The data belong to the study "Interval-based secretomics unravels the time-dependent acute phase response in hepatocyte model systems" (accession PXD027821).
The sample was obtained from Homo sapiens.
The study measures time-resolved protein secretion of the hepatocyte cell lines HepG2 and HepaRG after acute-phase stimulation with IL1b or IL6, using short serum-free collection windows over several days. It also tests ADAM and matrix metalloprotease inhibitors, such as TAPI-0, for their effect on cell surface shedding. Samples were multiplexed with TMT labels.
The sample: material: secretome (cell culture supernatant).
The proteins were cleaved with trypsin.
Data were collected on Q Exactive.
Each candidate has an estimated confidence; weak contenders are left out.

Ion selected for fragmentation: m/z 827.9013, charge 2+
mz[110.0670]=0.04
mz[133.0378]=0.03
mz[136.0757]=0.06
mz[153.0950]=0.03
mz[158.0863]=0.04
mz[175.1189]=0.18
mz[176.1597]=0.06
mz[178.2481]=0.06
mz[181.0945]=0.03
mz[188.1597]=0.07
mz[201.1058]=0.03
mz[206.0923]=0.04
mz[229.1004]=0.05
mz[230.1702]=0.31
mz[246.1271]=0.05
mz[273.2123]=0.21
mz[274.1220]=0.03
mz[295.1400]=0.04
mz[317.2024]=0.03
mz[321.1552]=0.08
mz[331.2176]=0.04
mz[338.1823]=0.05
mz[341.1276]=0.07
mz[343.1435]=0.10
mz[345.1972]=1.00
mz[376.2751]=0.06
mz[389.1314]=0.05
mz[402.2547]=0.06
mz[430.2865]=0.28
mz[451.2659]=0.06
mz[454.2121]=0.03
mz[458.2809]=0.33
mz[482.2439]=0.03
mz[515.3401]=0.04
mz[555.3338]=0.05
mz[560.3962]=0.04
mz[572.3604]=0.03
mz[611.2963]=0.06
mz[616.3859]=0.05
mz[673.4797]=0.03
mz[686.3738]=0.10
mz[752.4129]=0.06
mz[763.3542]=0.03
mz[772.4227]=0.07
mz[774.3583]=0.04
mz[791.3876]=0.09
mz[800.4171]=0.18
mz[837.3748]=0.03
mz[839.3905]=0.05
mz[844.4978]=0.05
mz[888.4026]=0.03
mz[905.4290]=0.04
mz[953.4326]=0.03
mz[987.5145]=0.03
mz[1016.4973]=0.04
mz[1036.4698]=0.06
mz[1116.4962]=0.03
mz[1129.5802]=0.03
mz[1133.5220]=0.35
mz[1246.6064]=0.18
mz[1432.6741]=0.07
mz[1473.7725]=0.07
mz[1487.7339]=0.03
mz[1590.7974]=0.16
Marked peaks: 175.1189 = y1+, 338.1823 = y2+, 451.2659 = y3+, 611.2963 = y4+, 345.1972 = b1+, 458.2809 = b2+, 555.3338 = b3+, 686.3738 = b4+, 800.4171 = b5+, 321.1552 = y2-NH3+, 791.3876 = y6-CH4SO+, 905.4290 = y7-CH4SO+, 1036.4698 = y8-CH4SO+, 1133.5220 = y9-CH4SO+, 1246.6064 = y10-CH4SO+, 317.2024 = a1+, 430.2865 = a2+, 772.4227 = a5+, 201.1058 = int. PM-CO, 229.1004 = int. PM, 246.1271 = int. C(+57.02)I-CO, 274.1220 = int. C(+57.02)I, 343.1435 = int. PMN, 136.0757 = immonium Y, 230.1702 = intact tag
Best match: (+229.16)-DIPMNPM(+15.99)C(+57.02)IYR
Match confidence: 90%
Other contenders: (+229.16)-DIPM(+15.99)NPMC(+57.02)IYR (10%)
The site of the modification is ambiguous.
Modifications: a TMT 6/10/11-plex tag on the N-terminus, oxidation on M7 and carbamidomethylation on C8
Elemental formula: C68[13C]4H116N17[15N]O20S3
Theoretical neutral mass: 1653.7880 Da
Explained intensity: 66%
Protein: Antithrombin-III (SERPINC1, P01008)
Location: 46-56
Protein's organism: Homo sapiens
Precursor neutral mass: 1653.788 Da
Stretches of unproven order: P6-M7